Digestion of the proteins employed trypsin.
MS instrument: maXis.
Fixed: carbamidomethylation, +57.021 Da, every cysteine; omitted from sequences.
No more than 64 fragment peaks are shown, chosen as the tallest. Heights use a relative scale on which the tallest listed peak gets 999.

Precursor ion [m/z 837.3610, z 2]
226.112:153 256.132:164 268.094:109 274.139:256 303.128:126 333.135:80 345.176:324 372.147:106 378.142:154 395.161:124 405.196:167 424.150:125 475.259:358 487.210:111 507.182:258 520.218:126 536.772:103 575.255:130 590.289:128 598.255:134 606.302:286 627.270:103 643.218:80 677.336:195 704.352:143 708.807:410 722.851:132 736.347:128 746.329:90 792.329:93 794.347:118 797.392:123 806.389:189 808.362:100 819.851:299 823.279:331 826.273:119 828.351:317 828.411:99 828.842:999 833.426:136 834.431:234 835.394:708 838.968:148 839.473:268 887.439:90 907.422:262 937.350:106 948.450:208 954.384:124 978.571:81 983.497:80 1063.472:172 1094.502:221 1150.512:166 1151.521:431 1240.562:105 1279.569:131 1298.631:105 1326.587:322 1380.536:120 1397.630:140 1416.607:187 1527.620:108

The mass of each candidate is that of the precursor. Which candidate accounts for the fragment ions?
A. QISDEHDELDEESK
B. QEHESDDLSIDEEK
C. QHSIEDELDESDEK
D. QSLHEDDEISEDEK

B, QEHESDDLSIDEEK. Matched b and y ions by option: 2 for A, 12 for B, 1 for C and 3 for D.

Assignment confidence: secure, 99%
Interpreted peaks:
b3-NH3: 378.142
b3: 395.161
y3: 405.196
b4-NH3: 507.182
y4: 520.218
y12(2+): 708.807
b7-H2O: 823.279
parent-H2O(2+): 828.351
parent-NH3(2+): 828.842
y7: 833.426
b8-NH3: 937.350
y8: 948.450
b8: 954.384
y9: 1063.472
y10: 1150.512
y11: 1279.569
b12-H2O: 1380.536
y12: 1416.607
b13: 1527.620
Likely interfering peptide: SSVASSGSTTEAMSVNR (2+), giving b3 274.139, b4 345.176, y4 475.259, y5 606.302, y6 677.336, y8 907.422, y13 1326.587, y14 1397.630